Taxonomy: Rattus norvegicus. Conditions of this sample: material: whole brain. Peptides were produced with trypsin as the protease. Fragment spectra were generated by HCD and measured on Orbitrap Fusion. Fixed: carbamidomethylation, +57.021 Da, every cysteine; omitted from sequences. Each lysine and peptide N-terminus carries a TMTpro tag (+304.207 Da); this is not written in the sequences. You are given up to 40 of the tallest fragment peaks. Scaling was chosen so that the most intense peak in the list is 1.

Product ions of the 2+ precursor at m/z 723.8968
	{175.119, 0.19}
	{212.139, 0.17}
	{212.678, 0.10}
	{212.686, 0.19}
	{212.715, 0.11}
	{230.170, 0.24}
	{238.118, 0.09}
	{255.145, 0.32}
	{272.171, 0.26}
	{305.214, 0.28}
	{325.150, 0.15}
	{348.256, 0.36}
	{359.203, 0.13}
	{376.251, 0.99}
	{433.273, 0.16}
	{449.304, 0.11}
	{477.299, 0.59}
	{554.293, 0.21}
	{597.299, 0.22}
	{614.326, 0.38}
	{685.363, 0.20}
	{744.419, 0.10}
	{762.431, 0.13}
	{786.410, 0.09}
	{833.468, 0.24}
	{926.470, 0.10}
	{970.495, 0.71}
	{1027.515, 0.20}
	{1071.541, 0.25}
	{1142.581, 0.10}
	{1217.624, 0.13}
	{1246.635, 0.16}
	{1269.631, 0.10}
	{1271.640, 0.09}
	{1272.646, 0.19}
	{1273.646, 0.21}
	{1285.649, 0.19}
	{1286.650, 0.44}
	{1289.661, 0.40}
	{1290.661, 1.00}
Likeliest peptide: ATPSTAPGTSPR, confident, 99%
Modifications: only the fixed ones; Precursor error: -0.6 ppm; Matched intensity: 54%; Bond coverage: 8 of 11; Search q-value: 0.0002; Order not shown by the fragments: P3-S4, P7-T9
Fragment annotation: {"175.119": "y1", "255.145": "y2-NH3", "272.171": "y2", "305.214": "whole tag", "348.256": "a1", "359.203": "y3", "376.251": "b1", "449.304": "a2", "477.299": "b2", "597.299": "y6-NH3", "614.326": "y6", "685.363": "y7", "744.419": "b5-H2O", "762.431": "b5", "786.410": "y8", "833.468": "b6", "970.495": "y10", "1071.541": "y11"}